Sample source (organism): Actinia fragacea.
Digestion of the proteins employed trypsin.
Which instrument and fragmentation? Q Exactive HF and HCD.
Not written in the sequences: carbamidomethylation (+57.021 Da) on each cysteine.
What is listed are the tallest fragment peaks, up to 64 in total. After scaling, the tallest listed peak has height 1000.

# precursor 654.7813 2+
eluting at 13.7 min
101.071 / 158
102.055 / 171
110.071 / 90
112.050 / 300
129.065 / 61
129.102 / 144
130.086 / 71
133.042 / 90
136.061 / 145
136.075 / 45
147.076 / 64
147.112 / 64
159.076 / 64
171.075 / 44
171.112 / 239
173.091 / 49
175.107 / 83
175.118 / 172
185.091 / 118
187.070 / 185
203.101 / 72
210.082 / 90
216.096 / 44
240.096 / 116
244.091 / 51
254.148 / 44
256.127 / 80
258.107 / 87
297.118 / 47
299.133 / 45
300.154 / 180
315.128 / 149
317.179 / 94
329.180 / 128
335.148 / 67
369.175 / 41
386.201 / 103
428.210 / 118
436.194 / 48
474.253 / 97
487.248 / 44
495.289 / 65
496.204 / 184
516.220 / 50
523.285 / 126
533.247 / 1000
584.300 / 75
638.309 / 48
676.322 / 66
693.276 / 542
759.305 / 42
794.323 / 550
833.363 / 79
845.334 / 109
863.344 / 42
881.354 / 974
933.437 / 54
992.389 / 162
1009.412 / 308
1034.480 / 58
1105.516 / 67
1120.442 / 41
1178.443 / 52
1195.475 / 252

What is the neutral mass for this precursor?
A neutral mass of 1307.548 Da follows from (m/z − 1.00728) × 2.

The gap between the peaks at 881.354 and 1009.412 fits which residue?
Gap: 128.058 | Match: glutamine (Q) | Residue mass: 128.059

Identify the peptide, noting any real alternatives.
{"LGEQSTCPTCR": 0.99}

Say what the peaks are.
y1 at 175.12; y2 at 335.15; y3 at 436.19; y4 at 533.25; y5 at 693.28; y6 at 794.32; y7 at 881.35; y8 at 1009.41; y10 at 1195.48; b2 at 171.11; b3 at 300.15; b4 at 428.21; y4-NH3 at 516.22; y7-H2O at 863.34; y8-NH3 at 992.39; y8-H2O²⁺ at 496.20; y9-H2O at 1120.44; y10-NH3 at 1178.44; internal-GE-CO at 159.08; internal-GE at 187.07; internal-QS at 216.10; internal-EQ-H2O at 240.10; internal-EQ at 258.11; internal-GEQ-H2O at 297.12; internal-GEQ at 315.13; immonium Q at 101.07; immonium E at 102.06; immonium C(cam) at 133.04

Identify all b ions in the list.
b2, b3 and b4.

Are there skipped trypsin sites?
There are none.

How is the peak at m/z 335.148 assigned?
That peak, m/z 335.148, is y2: the last 2 residues (CR), charge 1+.

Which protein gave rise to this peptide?
E3 ubiquitin-protein ligase DZIP3-like (LOC116303851, A0A6P8IQU7, Actinia tenebrosa), residues 363 to 373.